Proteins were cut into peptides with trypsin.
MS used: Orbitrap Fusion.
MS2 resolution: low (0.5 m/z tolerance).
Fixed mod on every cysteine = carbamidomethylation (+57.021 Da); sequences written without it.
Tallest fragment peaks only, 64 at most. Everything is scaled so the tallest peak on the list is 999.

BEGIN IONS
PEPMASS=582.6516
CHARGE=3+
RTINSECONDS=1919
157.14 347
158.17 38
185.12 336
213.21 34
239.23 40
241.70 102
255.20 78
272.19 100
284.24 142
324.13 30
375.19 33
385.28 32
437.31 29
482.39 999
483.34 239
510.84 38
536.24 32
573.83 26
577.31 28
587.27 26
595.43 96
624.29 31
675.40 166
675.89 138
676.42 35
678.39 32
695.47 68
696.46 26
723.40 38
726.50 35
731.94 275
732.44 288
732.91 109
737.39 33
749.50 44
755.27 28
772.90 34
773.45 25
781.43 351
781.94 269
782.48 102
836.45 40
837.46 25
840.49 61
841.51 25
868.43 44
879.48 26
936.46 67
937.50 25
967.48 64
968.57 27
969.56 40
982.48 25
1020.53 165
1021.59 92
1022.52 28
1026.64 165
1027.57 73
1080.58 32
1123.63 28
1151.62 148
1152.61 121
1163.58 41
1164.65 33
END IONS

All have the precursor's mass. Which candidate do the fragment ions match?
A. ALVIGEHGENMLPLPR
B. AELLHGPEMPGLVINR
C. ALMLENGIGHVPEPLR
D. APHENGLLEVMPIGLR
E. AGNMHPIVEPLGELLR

ALVIGEHGENMLPLPR, candidate A. Per candidate, the matched b and y ions number 19 for A, 2 for B, 4 for C, 2 for D and 3 for E.

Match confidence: 0.99
Peak assignments:
- y_4+, 482.39
- y_14++, 781.43
- a_2+ or y_1-H2O+, 157.14
- b_2+, 185.12
- y_13++, 731.94
- y_4+ 13C, 483.34
- y_12++, 675.40
- b_10+, 1020.53
- y_9+, 1026.64
- b_11+, 1151.62
- b_3+, 284.24
- b_11+ 13C, 1152.61
- y_4++, 241.70
- y_2+, 272.19
- y_5+, 595.43
- b_10+ 13C, 1021.59
- y_2-NH3+, 255.20
- y_9+ 13C, 1027.57
- y_7+, 840.49
- y_10+, 1163.58
- y_8+, 969.56
- b_10++, 510.84
- y_6+, 726.50
- y_10+ 13C, 1164.65
- y_3+, 385.28
- y_7+ 13C, 841.51